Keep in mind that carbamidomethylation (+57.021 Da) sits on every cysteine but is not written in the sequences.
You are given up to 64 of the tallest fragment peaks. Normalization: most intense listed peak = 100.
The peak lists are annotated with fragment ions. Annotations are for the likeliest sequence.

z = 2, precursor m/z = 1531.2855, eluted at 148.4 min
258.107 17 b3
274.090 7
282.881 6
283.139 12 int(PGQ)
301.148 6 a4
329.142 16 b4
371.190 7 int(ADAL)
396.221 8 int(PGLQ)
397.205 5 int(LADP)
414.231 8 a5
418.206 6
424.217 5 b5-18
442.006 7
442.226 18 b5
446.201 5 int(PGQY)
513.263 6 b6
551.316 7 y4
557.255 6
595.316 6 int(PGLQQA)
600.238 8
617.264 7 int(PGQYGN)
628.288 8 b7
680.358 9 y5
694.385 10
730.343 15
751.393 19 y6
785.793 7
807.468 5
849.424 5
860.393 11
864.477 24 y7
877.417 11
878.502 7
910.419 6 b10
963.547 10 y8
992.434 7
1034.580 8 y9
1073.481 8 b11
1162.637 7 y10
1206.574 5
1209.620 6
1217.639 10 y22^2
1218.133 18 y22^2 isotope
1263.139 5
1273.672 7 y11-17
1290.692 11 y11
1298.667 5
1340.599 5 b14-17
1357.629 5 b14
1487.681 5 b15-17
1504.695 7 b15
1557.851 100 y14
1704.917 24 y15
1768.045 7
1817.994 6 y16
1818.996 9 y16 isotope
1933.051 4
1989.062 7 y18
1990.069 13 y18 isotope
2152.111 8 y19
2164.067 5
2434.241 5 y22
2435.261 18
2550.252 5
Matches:
1) AADALADPGQYGNLFPGLQQAVLAEQYLK, firm, 99%
Modified residues: none
Formula: C139H213N35O43
Calculated mass: 3060.5557 Da
Mass error: +0.3 ppm
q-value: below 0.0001
Organism: Sparus aurata
Measured neutral mass: 3060.556 Da
Residues the ladder does not order: A1-D3, P8-Q10, G12-N13, P16-L18, Q26-K29

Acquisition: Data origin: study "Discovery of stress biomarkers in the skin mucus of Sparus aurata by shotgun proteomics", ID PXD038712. Taxon: Sparus aurata. The sample: material: skin mucus; treatment: hypoxia. Enzymatic digestion was performed using trypsin. Spectra were acquired on Q Exactive.